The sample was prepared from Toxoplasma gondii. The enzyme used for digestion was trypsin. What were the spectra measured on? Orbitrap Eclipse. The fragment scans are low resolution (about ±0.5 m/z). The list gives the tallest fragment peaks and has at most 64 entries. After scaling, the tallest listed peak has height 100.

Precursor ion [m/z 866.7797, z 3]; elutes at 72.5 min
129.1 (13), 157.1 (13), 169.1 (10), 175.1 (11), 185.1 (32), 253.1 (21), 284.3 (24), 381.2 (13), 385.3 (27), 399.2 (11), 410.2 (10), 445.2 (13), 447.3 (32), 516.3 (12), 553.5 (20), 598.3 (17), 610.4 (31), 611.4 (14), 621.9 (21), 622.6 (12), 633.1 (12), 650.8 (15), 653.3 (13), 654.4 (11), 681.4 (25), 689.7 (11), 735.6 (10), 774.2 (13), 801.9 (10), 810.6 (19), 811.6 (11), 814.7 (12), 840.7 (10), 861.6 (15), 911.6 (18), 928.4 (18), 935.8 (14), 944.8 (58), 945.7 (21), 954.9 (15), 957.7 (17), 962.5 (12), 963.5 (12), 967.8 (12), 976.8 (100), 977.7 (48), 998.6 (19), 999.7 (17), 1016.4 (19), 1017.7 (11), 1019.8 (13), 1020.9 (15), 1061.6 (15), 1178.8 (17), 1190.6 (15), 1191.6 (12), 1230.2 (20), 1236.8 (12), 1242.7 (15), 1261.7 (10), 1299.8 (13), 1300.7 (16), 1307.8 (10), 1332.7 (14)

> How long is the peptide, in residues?
It contains 27 residues.

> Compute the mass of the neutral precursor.
2597.317 Da, the result of (m/z minus 1.00728) times 3.

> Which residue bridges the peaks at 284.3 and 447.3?
The peaks are 163.0 apart, matching tyrosine (Y) with residue mass 163.1.

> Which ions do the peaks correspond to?
y(1)+	175.1
y(3)+	385.3
y(5)+	553.5
y(6)+	610.4
y(7)+	681.4
y(8)+	810.6
y(9)+	911.6
y(10)+	998.6
y(12)+	1242.7
y(12)++	621.9
y(21)++	976.8
b(2)+	185.1
b(3)+	284.3
b(4)+	447.3
y(13)++ or b(14)++	650.8
b(14)+ or y(13)+	1299.8
y(6)+ M+1	611.4
y(8)+ M+1	811.6

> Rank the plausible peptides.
{"AIVYLSPPGASTAAGPM[+15.9949]STEAGPAPIR": 0.99}

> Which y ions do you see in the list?
y1, y3, y5, y6, y7, y8, y9, y10, y12 and y21.

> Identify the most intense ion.
Peak at m/z 976.8, assigned y(21)++: the last 21 residues (PPGASTAAGPMSTEAGPAPIR), charge 2+.

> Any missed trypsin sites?
Zero.

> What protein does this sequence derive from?
ATP-dependent metallopeptidase HflB subfamily protein (TGME49_202630, S8F993), residues 481 to 507.